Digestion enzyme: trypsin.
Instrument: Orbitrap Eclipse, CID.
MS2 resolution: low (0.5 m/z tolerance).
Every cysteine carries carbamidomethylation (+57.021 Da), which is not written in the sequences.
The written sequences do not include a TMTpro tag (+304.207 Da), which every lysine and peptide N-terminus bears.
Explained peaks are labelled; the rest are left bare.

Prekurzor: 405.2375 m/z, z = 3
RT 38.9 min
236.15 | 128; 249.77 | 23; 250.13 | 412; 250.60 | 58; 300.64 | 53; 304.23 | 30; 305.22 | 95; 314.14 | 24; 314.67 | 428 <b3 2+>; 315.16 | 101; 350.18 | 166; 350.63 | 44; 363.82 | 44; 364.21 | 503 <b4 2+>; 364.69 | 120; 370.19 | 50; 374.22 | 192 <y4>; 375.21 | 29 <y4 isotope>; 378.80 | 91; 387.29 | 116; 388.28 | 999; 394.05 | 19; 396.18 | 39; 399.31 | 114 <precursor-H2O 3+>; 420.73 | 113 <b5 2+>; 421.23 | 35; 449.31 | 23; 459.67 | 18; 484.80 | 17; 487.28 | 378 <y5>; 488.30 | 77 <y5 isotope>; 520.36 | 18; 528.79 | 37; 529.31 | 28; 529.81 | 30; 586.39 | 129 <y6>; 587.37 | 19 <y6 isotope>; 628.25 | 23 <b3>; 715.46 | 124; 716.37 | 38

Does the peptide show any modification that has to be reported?
None.

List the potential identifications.
EHGVIAAGR
Conf.: high, 90%

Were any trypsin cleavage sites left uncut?
No.

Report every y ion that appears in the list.
y4, y5 and y6.